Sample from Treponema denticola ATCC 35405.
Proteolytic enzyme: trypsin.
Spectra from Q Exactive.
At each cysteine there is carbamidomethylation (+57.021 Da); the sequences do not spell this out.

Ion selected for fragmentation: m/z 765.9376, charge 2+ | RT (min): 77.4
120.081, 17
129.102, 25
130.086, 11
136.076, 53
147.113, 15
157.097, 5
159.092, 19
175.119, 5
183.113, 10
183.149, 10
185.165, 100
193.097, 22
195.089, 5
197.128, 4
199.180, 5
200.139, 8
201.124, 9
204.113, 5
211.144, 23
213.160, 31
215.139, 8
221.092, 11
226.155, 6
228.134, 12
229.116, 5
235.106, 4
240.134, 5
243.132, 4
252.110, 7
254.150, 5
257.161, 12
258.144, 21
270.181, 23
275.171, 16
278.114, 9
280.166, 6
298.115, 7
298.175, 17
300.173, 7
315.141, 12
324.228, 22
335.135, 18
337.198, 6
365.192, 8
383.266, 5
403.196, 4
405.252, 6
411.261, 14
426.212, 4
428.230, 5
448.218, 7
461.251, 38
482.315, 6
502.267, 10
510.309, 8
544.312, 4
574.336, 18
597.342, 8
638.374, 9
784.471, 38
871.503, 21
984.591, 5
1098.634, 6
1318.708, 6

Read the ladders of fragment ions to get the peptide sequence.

Since the precursor at m/z 765.9376 has charge 2+, its neutral mass is 1529.861 Da.

The y ladder begins at 19.018 (water plus a proton) and is read from the C-terminus:
y1 147.113: +128.095 = K
y2 275.171: +128.058 = Q
y3 461.251: +186.080 = W
y4 574.336: +113.085 = L/I
y6 784.471: +210.135 = a gap, perhaps L/I + P
y7 871.503: +87.032 = S
y8 984.591: +113.088 = L/I
y9 1098.634: +114.043 = N
y11 1318.708: +220.074 = a gap, perhaps G + Y
From the end of the y ladder to the whole peptide (MH+): 212.16 = a gap, perhaps L/I + V

b ions read from the N-terminal end; the starting point is a proton (1.007):
b2 213.160: +212.153 = a gap, perhaps L/I + V
b3 270.181: +57.021 = G

Between the cleavages of b 270.181 and y 1098.634, by the precursor mass: 163.06 = Y

These steps get as far as (212.153 Da)GYNLS(210.135 Da)LWQK, leaving the gaps open. L = Leu or Ile.

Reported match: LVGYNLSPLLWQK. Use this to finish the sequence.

The gap of 212.153 is LV, calculated 212.152.
The gap of 210.135 is PL, calculated 210.137.
Whole peptide: calculated 1529.861 Da, measured 1529.861.

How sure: 0.99
Peak labels: {"y1-H2O": 129.10, "y1-NH3": 130.09, "imm Y": 136.08, "y1": 147.11, "int. VG": 157.10, "imm W": 159.09, "int. LS-H2O": 183.11, "int. PL-CO": 183.15, "a2": 185.17, "int. GY-CO": 193.10, "int. NL-CO": 200.14, "int. LS": 201.12, "int. PL": 211.14, "b2": 213.16, "int. GY": 221.09, "int. NL": 228.13, "y2-H2O": 257.16, "y2-NH3": 258.14, "b3": 270.18, "y2": 275.17, "int. YN": 278.11, "int. LSP-H2O": 280.17, "int. LSP": 298.18, "int. LW": 300.17, "int. PLL": 324.23, "int. GYN": 335.14, "int. LSPL": 411.26, "int. LWQ": 428.23, "int. GYNL": 448.22, "y3": 461.25, "int. PLLW": 510.31, "y4": 574.34, "y6": 784.47, "y7": 871.50, "y8": 984.59, "y9": 1098.63, "y11": 1318.71}